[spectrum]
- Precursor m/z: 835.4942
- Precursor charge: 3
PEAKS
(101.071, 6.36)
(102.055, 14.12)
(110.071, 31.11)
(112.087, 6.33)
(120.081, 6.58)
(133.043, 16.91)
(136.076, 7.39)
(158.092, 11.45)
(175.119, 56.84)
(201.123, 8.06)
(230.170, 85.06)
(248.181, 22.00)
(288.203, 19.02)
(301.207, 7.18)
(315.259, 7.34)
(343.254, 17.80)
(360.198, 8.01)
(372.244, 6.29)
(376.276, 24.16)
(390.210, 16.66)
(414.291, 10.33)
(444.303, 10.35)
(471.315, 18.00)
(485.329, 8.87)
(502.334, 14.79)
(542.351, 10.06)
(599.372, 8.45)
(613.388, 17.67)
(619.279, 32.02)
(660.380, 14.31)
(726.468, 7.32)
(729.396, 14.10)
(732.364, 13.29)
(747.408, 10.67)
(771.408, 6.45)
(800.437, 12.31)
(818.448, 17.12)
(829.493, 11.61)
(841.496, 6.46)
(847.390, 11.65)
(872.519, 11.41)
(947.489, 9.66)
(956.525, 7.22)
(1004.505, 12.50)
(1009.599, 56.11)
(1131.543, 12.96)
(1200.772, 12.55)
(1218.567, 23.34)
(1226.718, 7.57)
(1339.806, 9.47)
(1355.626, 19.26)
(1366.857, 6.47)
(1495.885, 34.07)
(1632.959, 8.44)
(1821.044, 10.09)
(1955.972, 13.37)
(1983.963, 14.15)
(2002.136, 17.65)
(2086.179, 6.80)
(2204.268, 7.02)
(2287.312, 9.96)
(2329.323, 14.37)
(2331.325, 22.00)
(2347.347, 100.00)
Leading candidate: [TMT6plex]-AAVGRPLDK[TMT6plex]HEGALETLLR
Posterior probability: 99%
Competing matches: none
Formula: C105[13C]8H192N30[15N]2O31
Precursor mass error: -1.3 ppm
Share of listed intensity explained: 39%
Bonds covered: 10 of 18
Neutral mass: 2503.461 Da
Residues whose order the peaks leave open: G4-R5, P6-D8, H10-E11, G12-E15, T16-L17
Assignments: 230.170 tag ion; 175.119 y1; 1009.599 b8; 1495.885 y11; 110.071 imm H; 288.203 y2; 471.315 b3; 502.334 y4; 102.055 imm E; 829.493 prec-H2O(3+); 158.092 y1-NH3; 872.519 y8; 1821.044 y14; 1632.959 b11; 301.207 b1; 2204.268 y18; 2086.179 b16-H2O; 1366.857 b9; 112.087 imm R-NH3; 372.244 b2

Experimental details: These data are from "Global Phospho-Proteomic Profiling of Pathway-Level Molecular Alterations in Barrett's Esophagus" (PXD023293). Biological source: Homo sapiens. Conditions of this sample: material: esophageal biopsy; multiplexed: Barrett's esophagus, paired adjacent normal and non-Barrett's control biopsies. Proteins were digested with trypsin. Instrument: Q Exactive HF-X. Fragment peaks have been charge-reduced to 1+ wherever their charge could be determined.